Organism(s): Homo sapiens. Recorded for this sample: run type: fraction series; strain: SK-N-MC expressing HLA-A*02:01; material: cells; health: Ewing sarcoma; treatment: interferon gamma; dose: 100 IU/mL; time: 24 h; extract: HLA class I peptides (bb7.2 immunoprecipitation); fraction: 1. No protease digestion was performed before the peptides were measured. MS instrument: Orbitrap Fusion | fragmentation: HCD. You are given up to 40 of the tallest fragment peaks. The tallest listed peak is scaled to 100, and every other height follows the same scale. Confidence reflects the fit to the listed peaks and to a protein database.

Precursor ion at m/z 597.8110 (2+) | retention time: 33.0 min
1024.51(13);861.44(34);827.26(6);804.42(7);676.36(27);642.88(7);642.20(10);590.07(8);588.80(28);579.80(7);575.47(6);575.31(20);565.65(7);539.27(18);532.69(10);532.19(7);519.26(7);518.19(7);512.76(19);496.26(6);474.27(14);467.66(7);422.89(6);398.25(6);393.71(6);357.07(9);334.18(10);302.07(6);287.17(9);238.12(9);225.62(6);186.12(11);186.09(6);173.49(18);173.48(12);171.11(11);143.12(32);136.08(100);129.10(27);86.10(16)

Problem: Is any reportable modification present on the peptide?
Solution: No, none.

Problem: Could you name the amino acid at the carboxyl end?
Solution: Valine (V)

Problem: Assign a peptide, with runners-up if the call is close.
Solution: GLYGQTTGKGNV (prob. 99%)

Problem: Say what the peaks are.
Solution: 86.10 -> immonium L/I | 136.08 -> immonium Y | 143.12 -> a(2) | 171.11 -> b(2) | 186.09 -> int(GQ) | 186.12 -> int(GK) | 287.17 -> int(TGK) | 334.18 -> b(3) | 393.71 -> y(8)-H2O^2 | 474.27 -> y(5) | 512.76 -> y(10)^2 | 519.26 -> b(5) | 539.27 -> b(11)^2 | 575.31 -> y(6) | 588.80 -> precursor-H2O^2 | 676.36 -> y(7) | 804.42 -> y(8) | 861.44 -> y(9) | 1024.51 -> y(10)